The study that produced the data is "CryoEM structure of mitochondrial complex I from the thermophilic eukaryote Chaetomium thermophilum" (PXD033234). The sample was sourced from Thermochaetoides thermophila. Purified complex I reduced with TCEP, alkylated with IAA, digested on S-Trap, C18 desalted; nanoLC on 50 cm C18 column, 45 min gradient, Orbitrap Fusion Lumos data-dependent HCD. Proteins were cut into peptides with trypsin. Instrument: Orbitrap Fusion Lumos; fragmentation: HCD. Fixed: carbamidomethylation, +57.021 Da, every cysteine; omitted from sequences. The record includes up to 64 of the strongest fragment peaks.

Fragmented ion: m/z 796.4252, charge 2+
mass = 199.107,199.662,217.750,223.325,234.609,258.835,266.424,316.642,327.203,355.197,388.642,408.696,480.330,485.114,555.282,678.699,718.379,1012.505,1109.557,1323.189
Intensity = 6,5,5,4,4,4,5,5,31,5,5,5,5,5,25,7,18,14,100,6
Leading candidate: GVPTKPPSPTAAEPSR
Chance of being right: 90%
Mods: none
Calculated monoisotopic mass: 1590.8366 Da
Intensity explained: 75%
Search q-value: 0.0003
From protein: DUF155 domain-containing protein (CTHT_0016290, G0S280)
Species: Chaetomium thermophilum
Neutral mass: 1590.836 Da
Order taken from the database: G1-V2, P3-T4, P7-R16
Annotated peaks:
199.107 → PT internal
327.203 → a4
355.197 → b4
555.282 → y11^2
718.379 → y14^2
1012.505 → y10
1109.557 → y11